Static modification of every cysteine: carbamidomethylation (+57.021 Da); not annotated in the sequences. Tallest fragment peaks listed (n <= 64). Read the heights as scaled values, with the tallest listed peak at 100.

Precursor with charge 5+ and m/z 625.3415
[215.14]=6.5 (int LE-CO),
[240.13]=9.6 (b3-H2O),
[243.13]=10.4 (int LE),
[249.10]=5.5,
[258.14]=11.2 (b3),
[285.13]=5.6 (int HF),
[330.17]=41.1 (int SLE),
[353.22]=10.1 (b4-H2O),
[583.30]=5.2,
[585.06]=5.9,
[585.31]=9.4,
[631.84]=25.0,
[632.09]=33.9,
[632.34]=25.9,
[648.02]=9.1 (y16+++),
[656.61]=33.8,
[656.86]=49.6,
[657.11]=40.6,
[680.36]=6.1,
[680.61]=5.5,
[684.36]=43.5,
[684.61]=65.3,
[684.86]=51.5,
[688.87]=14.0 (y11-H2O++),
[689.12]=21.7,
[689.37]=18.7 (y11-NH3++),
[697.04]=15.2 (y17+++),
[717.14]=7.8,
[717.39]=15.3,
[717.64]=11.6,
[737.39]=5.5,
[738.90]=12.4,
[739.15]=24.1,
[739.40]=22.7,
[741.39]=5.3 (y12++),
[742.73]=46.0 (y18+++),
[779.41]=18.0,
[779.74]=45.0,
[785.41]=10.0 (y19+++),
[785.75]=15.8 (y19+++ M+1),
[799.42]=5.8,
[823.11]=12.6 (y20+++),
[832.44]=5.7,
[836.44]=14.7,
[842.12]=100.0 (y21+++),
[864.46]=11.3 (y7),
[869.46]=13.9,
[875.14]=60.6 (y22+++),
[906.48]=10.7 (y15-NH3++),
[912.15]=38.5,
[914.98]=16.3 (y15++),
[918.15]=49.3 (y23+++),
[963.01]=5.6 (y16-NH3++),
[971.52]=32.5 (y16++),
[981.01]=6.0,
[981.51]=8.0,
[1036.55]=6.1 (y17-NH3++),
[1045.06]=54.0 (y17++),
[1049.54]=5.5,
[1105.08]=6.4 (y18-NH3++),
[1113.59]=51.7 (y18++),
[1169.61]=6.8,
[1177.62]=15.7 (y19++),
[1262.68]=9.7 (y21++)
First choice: AVSLEVGLQHFLSFLSSMRRPILACYK - 90%
Precursor mass error: +4.5 ppm | From protein: Protein PML (PML, P29590) | Species: Homo sapiens | Measured neutral mass: 3121.671 Da | Order taken from the database: A1-S3, S13-L15, S16-R20, P21-K27

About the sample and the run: Source organism: Homo sapiens. Recorded for this sample: strain: U2OS; treatment: hydroxyurea; time: 24 h; extract: His10-SUMO-2 conjugate purification (denaturing). Proteins were subjected to digestion with trypsin. Fragmentation by HCD.